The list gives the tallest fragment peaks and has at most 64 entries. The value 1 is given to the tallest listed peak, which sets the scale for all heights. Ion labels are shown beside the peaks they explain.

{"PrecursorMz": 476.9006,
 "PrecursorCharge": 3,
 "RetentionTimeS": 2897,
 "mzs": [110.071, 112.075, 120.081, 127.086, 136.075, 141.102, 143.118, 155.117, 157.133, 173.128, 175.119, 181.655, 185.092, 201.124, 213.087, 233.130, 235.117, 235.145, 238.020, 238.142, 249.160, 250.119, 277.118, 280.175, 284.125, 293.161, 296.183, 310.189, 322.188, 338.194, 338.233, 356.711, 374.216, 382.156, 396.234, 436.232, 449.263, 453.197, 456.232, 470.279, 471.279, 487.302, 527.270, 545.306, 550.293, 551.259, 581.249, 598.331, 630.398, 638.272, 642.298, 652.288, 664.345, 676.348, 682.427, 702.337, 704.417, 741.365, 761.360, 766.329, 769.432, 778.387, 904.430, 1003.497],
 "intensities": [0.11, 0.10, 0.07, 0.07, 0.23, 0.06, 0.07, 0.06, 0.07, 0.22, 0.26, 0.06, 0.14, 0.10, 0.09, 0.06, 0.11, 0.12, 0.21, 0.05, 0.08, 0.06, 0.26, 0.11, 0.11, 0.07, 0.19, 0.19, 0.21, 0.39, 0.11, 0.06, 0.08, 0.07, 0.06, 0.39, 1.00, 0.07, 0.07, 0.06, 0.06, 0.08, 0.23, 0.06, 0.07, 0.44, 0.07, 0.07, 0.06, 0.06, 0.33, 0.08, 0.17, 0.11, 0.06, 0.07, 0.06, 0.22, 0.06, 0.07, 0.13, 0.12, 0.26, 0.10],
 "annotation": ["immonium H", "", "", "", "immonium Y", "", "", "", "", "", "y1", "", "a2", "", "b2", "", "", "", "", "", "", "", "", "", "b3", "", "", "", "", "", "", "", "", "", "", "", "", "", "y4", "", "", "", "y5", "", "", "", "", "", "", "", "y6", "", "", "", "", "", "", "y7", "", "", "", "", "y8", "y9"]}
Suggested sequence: DPAAAVYVDAGHSR
Chance of being right: 99%
Modified residues: none
Elemental formula: C61H93N19O21
Calculated monoisotopic mass: 1427.6793 Da
Error: +0.4 ppm
Explained intensity: 24%
Protein: Glucanase (celA1, Q79G13)
Precursor neutral mass: 1427.680 Da
Likely co-fragmented peptide: GAPHM(ox)AANLDFNR (3+), giving y3 436.232, y4 551.259, b6 581.249, b7 652.288, y5 664.345, b8 766.329, y6 778.387

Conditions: The sample under study is from Mycobacterium tuberculosis H37Rv. Proteins were digested with trypsin. Instrument = Orbitrap Eclipse.